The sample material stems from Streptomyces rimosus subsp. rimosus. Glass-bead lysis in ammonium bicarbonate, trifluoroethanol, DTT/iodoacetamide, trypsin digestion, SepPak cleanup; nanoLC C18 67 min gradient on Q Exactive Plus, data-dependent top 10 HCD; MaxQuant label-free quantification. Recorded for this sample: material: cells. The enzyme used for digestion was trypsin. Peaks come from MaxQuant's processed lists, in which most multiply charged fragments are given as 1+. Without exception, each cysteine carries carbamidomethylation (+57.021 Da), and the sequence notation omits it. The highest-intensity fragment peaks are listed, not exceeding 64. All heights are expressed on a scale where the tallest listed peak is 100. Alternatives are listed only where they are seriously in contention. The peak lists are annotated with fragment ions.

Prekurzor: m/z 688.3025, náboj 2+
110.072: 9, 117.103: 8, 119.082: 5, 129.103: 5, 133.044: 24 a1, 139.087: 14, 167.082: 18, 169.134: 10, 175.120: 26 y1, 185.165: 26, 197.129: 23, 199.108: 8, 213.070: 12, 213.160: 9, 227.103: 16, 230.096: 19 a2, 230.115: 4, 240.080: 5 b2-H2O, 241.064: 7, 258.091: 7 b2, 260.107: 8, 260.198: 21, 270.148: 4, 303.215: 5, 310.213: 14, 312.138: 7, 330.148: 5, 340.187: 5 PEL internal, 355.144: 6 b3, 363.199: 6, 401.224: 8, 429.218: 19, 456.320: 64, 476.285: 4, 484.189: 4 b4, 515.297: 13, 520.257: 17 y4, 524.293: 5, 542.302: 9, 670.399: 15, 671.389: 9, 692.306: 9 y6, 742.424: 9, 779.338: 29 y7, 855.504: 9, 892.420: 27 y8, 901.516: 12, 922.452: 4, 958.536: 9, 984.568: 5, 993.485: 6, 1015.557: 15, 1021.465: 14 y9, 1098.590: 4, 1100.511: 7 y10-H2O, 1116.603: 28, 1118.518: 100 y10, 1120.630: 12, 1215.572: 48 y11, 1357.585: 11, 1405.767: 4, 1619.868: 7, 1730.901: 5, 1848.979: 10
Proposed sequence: CPPELSGDVMDR
How sure: near certain
Modifications: only the fixed ones | Calculated monoisotopic mass: 1374.5908 Da | Cleavages seen: 8 of 11 | From protein: Cell shape-determining protein MreB (mreB2, A0ABY3Z675) | Measured neutral mass: 1374.590 Da | Residues whose order the peaks leave open: G7-D8, V9-D11